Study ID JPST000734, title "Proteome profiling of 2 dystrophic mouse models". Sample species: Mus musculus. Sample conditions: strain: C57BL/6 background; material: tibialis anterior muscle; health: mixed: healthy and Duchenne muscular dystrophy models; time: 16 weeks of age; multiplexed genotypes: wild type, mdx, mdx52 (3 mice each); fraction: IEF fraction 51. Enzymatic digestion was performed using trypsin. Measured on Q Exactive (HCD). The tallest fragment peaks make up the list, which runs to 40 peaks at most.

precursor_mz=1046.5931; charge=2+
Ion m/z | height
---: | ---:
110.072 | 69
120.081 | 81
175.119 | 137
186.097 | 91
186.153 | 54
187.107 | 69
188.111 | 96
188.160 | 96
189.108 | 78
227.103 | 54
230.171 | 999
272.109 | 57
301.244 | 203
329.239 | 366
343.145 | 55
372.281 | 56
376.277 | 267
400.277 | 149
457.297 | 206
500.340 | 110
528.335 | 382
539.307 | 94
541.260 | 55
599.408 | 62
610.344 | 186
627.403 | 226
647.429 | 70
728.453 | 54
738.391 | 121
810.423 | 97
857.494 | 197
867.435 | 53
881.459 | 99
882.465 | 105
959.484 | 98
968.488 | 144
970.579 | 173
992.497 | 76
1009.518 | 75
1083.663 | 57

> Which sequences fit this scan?
[TMT6plex]-VAGAVTELIQAAEAM[Dioxidation]K[TMT6plex]
Reliability: 0.90

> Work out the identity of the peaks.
[(230.171, "tag ion"), (528.335, "b4"), (329.239, "b1"), (376.277, "y1"), (627.403, "b5"), (457.297, "b3"), (301.244, "a1"), (857.494, "b7"), (610.344, "y3"), (970.579, "b8"), (400.277, "b2"), (500.340, "a4"), (882.465, "y6 iso1"), (881.459, "y6"), (810.423, "y5"), (539.307, "y2"), (992.497, "y7-NH3"), (1009.518, "y7"), (599.408, "a5"), (1083.663, "b9"), (372.281, "a2"), (728.453, "b6")]

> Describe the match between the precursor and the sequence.
Referenced to the computed m/z of 1046.5898, the error is +3.1 ppm.